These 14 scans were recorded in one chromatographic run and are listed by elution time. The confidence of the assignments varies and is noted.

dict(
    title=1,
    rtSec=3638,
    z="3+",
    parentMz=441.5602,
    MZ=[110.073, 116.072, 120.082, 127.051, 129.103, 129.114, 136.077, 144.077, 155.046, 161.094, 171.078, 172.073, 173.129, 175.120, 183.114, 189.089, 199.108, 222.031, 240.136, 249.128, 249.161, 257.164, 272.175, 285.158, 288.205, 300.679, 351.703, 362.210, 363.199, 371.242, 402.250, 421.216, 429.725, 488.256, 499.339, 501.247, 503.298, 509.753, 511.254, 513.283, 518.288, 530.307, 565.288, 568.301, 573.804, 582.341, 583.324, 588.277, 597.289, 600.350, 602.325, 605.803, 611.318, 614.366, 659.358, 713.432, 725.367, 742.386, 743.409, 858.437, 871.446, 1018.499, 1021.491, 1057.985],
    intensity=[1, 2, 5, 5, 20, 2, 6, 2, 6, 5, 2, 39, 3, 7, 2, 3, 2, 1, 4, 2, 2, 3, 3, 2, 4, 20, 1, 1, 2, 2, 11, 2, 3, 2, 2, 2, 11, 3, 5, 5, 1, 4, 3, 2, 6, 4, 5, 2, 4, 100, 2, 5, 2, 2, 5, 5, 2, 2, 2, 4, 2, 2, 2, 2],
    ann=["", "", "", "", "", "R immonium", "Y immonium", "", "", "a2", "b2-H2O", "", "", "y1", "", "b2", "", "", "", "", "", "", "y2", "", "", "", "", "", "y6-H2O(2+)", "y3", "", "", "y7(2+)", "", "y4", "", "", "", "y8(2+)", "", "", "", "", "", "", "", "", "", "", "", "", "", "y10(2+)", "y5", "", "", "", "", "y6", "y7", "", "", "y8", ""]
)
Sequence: TSLYDEDKVPR
Assignment confidence: 90%
Error: +5.6 ppm; Share of listed intensity explained: 14%; Organism: Homo sapiens

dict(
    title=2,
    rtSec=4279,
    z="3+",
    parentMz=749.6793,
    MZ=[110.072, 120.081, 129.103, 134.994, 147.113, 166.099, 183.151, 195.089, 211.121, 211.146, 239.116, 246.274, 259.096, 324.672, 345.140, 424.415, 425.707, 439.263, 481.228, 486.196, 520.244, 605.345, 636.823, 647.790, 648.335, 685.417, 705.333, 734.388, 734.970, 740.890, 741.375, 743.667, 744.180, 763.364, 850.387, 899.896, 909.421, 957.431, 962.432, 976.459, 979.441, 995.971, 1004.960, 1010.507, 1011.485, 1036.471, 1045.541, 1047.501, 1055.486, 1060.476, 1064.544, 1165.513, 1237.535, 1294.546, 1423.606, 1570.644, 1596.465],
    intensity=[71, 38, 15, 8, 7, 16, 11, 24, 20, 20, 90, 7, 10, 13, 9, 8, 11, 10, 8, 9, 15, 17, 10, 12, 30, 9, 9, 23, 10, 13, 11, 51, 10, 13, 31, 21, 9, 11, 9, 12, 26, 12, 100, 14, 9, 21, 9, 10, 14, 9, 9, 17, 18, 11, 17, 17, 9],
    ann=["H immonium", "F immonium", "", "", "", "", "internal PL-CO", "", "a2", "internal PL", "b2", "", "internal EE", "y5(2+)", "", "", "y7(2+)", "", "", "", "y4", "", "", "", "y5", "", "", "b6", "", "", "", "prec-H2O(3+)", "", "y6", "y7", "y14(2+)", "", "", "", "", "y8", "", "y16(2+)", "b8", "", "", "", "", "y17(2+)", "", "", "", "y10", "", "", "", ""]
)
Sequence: HTPLVE(+57.02)FEEEESDKRESE
Assignment confidence: 35%
Other contenders: HTPLVEFEEE(+57.02)ESDKRESE (10%); anything else (55%)
The peaks do not settle the modification site.

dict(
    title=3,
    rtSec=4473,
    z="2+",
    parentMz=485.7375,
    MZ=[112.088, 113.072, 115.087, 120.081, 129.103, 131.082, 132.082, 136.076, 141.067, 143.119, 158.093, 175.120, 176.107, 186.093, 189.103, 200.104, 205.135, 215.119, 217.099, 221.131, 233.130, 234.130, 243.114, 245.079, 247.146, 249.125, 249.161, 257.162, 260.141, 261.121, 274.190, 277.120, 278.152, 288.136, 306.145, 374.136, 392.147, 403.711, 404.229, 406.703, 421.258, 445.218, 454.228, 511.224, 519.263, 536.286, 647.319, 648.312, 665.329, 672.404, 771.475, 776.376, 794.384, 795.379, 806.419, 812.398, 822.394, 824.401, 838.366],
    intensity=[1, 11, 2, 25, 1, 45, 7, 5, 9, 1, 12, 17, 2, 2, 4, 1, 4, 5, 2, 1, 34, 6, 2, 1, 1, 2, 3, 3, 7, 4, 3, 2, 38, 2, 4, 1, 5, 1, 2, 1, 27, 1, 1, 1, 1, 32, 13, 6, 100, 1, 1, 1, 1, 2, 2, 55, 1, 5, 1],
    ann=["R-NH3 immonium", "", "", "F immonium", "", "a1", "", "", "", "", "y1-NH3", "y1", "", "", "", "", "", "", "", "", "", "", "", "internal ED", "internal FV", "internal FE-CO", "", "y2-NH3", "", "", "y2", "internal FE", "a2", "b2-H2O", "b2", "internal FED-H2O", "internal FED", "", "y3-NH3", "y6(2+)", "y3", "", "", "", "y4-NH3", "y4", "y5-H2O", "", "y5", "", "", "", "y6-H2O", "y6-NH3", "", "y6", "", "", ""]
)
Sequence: (+57.02)-TFEDFVR
Assignment confidence: 85%
Other contenders: anything else (15%)
Error: +5.0 ppm; Share of listed intensity explained: 74%; Organism: Homo sapiens

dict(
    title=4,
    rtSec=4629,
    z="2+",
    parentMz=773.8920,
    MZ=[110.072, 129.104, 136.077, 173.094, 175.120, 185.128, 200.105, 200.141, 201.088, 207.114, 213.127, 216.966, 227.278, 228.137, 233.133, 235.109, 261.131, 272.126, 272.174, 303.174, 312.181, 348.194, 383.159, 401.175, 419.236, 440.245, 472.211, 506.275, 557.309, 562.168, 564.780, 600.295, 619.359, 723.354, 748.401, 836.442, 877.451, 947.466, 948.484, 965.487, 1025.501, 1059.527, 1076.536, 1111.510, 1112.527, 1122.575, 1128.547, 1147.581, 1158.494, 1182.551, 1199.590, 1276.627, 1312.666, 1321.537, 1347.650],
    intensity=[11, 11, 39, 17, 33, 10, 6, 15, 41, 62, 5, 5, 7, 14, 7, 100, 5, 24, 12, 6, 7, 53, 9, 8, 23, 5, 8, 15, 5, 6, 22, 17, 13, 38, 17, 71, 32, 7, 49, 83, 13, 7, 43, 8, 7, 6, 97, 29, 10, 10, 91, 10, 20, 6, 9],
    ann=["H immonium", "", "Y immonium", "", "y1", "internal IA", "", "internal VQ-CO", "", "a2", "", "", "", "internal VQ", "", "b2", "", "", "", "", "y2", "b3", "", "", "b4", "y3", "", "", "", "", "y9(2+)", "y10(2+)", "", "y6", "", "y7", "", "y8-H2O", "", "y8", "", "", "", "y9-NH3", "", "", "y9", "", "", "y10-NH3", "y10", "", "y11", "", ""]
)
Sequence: AYIAYELN(-17.03)SVQHR
Assignment confidence: 55%
Other contenders: AYIAYELNSVQ(-17.03)HR (15%); anything else (30%)
The peaks do not settle the modification site.

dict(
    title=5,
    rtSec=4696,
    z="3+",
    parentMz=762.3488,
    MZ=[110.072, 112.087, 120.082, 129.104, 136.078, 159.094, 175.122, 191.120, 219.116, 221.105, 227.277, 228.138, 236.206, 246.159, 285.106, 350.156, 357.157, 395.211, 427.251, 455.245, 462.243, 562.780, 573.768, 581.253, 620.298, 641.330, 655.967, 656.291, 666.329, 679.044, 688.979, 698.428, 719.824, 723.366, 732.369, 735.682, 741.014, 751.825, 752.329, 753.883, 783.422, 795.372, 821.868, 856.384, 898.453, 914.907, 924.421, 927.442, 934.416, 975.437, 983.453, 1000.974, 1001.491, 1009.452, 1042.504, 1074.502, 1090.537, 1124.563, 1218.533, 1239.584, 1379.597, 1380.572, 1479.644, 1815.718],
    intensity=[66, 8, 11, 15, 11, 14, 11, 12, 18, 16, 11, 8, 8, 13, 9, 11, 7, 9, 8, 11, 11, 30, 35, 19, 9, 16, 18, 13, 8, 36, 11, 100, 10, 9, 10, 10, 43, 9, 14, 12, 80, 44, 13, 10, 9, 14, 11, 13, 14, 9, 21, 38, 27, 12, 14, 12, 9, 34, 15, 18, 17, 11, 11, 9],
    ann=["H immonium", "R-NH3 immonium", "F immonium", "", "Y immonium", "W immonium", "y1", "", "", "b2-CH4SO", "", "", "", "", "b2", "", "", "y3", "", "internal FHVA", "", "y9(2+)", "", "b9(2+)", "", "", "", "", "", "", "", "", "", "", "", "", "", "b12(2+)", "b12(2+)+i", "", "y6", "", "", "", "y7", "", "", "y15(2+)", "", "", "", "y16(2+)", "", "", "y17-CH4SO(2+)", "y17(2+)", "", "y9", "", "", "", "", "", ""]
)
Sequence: HM(+15.99)FHVAWVDPEDPYKGYR with a sodium ion in place of a proton (+21.982 Da); the site is not settled
Assignment confidence: 40%
Other contenders: anything else (60%)

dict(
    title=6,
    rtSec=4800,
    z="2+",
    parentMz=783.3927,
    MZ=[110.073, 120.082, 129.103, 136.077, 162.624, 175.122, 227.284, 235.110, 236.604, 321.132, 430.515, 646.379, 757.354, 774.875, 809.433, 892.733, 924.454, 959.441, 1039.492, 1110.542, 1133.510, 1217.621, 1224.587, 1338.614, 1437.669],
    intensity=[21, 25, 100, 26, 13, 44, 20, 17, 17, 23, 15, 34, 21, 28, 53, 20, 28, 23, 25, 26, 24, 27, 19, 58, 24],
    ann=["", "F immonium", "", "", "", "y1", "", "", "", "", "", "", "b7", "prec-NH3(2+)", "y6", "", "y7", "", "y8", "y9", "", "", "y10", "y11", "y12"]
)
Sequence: KVNNADDFP(+15.99)NLFR
Assignment confidence: 55%
Other contenders: anything else (45%)

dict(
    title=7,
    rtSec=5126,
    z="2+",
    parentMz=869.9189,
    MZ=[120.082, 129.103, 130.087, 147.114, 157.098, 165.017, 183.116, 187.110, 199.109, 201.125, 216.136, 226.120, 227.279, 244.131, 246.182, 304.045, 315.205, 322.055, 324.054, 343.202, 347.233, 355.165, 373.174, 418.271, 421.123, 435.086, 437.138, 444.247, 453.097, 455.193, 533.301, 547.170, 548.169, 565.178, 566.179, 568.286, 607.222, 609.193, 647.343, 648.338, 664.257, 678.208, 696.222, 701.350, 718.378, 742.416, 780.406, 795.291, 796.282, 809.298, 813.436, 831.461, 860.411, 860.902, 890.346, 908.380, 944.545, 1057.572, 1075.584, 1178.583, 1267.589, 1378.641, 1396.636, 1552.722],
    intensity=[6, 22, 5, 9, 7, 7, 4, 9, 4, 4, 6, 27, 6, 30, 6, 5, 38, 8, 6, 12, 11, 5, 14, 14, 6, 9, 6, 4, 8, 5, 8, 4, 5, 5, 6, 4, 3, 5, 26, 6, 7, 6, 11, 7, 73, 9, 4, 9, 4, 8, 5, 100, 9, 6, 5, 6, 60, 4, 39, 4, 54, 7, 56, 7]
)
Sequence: unknown

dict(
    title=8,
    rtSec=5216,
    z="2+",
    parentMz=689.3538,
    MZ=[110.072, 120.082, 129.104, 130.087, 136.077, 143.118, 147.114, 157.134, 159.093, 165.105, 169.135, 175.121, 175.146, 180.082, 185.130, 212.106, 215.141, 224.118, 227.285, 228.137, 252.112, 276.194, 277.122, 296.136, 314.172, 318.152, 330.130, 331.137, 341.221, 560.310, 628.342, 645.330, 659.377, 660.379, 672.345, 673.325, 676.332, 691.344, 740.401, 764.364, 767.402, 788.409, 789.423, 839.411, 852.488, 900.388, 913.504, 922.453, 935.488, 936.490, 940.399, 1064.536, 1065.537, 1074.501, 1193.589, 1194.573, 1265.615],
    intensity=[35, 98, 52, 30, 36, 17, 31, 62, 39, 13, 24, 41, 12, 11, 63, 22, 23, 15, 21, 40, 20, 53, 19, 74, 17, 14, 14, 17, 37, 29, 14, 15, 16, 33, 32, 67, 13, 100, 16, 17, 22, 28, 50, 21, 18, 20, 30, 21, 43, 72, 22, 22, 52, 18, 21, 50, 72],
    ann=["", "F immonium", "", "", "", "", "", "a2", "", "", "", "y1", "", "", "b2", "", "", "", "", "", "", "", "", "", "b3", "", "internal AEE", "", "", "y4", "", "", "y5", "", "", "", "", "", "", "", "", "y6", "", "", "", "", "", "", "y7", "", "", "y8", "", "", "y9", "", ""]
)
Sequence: IAEEFEVE(+14.02)LER
Assignment confidence: 45%
Other contenders: IAEEFEVELE(+14.02)R (45%)
The peaks do not settle the modification site.
Organism: Homo sapiens

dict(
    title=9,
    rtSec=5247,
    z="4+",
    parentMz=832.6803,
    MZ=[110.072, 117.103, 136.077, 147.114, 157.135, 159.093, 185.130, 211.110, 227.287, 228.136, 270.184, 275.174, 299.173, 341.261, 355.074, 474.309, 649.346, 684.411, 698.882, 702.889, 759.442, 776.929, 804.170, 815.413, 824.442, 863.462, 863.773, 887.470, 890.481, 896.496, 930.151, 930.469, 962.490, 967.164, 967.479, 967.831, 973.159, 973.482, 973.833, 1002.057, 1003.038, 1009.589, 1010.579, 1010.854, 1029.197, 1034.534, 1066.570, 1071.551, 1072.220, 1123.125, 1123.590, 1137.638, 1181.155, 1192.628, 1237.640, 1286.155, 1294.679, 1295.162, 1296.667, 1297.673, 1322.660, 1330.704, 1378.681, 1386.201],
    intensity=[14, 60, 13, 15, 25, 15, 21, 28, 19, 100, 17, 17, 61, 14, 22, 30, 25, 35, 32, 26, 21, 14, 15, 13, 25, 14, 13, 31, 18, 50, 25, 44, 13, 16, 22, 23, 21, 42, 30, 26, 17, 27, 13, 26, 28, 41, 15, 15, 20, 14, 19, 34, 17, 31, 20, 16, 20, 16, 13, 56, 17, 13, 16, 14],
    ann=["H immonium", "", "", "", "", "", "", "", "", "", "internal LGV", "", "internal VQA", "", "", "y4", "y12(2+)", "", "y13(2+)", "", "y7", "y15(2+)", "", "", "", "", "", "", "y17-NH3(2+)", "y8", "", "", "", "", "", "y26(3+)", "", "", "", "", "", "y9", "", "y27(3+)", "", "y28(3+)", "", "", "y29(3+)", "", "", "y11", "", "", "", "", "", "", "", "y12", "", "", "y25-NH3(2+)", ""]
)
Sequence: LIAEKVQAERPDT(+79.97)MLGVVC(+57.02)GALHVADVSLR
Assignment confidence: 45%
Other contenders: anything else (55%)

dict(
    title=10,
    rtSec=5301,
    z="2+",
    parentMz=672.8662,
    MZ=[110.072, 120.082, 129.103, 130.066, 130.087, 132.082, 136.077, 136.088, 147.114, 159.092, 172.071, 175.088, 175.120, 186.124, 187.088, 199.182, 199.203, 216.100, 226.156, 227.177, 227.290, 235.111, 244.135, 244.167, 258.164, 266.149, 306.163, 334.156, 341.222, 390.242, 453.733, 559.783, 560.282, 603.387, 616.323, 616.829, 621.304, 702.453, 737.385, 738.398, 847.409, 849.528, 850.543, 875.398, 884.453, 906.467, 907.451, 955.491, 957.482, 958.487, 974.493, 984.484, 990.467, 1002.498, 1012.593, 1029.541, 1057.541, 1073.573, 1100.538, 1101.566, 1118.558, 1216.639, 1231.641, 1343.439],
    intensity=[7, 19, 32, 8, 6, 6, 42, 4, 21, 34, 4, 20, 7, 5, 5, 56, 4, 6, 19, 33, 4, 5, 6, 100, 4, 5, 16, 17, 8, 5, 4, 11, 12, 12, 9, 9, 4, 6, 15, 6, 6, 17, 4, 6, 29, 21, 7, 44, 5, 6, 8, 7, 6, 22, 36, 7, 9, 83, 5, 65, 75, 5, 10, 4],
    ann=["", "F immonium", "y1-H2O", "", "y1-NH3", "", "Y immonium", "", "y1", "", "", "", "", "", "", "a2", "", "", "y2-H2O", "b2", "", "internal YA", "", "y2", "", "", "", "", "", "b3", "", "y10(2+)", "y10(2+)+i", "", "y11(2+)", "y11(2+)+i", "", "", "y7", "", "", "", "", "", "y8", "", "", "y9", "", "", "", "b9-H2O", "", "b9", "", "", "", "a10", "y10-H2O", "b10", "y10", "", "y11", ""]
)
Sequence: LLYAFAEATVPK + a sodium ion in place of a proton (+21.982 Da) (site open)
Assignment confidence: 90%
Organism: Homo sapiens

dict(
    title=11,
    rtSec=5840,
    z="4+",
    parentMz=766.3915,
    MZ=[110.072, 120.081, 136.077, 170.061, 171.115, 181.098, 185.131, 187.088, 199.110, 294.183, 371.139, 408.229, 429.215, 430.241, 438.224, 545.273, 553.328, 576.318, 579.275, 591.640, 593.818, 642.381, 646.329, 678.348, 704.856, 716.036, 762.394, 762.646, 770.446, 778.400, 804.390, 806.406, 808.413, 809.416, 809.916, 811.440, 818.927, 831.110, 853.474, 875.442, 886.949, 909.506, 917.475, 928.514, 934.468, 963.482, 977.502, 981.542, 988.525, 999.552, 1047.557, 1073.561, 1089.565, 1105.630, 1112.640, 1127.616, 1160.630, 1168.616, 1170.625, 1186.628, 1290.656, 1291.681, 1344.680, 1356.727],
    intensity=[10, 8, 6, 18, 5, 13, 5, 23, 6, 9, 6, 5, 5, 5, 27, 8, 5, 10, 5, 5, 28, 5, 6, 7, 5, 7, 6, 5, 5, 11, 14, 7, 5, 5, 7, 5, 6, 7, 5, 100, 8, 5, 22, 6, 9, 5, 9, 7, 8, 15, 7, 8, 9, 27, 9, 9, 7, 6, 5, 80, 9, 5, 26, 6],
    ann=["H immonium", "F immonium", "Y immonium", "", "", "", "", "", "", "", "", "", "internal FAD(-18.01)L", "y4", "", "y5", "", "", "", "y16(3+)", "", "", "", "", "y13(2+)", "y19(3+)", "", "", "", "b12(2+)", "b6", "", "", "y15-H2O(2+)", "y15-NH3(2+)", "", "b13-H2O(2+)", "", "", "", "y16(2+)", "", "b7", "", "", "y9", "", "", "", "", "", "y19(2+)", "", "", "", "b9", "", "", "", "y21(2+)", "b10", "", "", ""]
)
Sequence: EREEFLIPIYHQVAVQFAD(-18.01)LHDTPGR
Assignment confidence: 35%
Other contenders: anything else (65%)

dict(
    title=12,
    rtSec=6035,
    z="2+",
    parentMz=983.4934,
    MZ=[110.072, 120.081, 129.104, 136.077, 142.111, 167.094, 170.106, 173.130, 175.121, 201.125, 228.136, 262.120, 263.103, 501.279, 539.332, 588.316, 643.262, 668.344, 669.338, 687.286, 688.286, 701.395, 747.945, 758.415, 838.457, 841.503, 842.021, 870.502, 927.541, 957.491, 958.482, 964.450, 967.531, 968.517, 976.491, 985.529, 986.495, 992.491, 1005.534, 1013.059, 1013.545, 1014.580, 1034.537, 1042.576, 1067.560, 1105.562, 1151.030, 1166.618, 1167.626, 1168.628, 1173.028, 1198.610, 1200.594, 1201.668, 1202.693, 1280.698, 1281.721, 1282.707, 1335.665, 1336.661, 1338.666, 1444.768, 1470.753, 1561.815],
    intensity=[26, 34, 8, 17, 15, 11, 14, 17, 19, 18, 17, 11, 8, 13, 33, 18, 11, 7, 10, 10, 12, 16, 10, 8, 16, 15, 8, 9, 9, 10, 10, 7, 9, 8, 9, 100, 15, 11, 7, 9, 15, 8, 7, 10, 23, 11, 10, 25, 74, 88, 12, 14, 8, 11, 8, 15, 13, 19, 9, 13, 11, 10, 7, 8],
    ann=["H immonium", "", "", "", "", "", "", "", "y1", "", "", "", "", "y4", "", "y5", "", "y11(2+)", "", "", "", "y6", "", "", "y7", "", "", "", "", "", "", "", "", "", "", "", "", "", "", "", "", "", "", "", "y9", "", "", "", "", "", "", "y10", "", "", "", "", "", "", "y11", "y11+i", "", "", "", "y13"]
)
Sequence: AMDSIIHMTQHISPTQR
Assignment confidence: 99%
Error: +8.2 ppm; Share of listed intensity explained: 17%; Organism: Homo sapiens

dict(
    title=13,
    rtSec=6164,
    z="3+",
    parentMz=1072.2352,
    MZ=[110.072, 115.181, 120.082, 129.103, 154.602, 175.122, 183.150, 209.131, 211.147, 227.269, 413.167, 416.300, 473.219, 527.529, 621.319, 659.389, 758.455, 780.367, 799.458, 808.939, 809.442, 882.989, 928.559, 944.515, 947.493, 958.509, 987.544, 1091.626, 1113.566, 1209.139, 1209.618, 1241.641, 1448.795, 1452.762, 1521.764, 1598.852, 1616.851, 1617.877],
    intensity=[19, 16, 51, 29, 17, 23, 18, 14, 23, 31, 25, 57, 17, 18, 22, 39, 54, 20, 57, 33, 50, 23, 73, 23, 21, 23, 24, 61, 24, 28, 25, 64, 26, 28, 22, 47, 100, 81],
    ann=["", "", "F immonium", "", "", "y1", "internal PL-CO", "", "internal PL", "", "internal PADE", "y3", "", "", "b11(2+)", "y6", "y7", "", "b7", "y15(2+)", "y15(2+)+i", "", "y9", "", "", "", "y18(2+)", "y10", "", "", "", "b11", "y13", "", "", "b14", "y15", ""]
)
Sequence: KLDVTIEPSEEPLFPADELYGIVGAN(+0.98)LKR
Assignment confidence: 90%
Error: +0.9 ppm; Share of listed intensity explained: 64%; Organism: Homo sapiens

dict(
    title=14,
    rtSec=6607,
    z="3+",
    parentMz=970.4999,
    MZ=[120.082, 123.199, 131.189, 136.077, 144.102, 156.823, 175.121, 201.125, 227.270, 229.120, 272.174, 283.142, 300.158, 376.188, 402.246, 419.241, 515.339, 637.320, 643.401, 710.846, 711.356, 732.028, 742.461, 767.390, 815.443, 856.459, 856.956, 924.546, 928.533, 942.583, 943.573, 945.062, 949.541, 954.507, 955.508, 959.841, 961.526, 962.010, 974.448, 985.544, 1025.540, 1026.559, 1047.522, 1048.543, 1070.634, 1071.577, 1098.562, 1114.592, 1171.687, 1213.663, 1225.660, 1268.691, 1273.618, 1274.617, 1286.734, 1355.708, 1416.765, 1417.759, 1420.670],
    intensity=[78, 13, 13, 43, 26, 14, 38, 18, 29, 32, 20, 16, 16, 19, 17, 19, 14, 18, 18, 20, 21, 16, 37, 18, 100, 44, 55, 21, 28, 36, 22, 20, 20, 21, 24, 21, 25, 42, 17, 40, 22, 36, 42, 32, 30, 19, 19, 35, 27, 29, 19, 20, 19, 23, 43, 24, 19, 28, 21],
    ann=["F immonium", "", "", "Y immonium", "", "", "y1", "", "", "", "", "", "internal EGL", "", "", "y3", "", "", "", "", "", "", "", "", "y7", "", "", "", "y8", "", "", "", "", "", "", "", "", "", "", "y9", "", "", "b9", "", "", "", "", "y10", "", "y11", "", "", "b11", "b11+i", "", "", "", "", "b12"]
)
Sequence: VPYPVFE(+14.02)SNPEFLYVEGLPEGIPFR
Assignment confidence: 30%
Other contenders: VPYPVFESNPE(+14.02)FLYVEGLPEGIPFR (5%); anything else (65%)
The peaks do not settle the modification site.

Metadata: Species of origin: Homo sapiens. Conditions of this sample: material: RNA pull-down eluate; treatment: bait: biotinylated antisense HILPS RNA (control). Protease used: trypsin. Tandem mass spectra were obtained on Q Exactive by means of HCD fragmentation.